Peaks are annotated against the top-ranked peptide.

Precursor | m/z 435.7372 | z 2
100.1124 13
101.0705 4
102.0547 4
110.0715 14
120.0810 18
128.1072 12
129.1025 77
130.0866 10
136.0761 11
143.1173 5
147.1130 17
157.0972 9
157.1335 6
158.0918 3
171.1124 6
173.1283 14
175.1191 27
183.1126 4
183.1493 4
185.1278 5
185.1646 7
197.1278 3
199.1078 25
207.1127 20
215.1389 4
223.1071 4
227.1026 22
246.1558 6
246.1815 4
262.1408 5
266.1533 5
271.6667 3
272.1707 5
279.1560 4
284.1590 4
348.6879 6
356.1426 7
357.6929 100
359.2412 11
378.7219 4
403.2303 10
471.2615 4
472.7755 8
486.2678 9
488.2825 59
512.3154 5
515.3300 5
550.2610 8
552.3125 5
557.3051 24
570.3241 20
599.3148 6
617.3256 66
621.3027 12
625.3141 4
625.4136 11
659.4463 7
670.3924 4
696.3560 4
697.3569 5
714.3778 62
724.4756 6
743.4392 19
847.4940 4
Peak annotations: 175.1191 = y1 +R, 246.1558 = y2 +A, 359.2412 = y3 +L, 488.2825 = y4 +E, 617.3256 = y5 +E, 714.3778 = y6 +P, 357.6929 = y6 2+, 157.0972 = b2 +GV, 625.3141 = b6, 696.3560 = b7 +A, 158.0918 = y1-NH3, 599.3148 = y5-H2O, 697.3569 = y6-NH3, 348.6879 = y6-H2O 2+, 129.1025 = a2, 157.1335 = LA-CO internal, 185.1278 = LA internal, 197.1278 = VP internal, 199.1078 = PE-CO internal, 227.1026 = PE internal, 356.1426 = PEE internal, 102.0547 = Imm-E
Candidates: {"GVPEELAR": 0.99}
PTMs: none
Formula: C37H63N11O13
Bond coverage: 6 of 7
Source protein: Large ribosomal subunit protein uL16 (rplP, Q9KNZ1)
Protein positions: 107-114
Neutral mass: 869.460 Da
Cleavage: one end was not made by the enzyme

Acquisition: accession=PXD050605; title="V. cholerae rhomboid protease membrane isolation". Taxonomy: Vibrio cholerae O1 biovar El Tor str. N16961. Experimental condition: strain: N16961; material: membrane fraction; fraction: gel band 10. The enzyme used for digestion was trypsin. The peptides were measured on Orbitrap Fusion Lumos.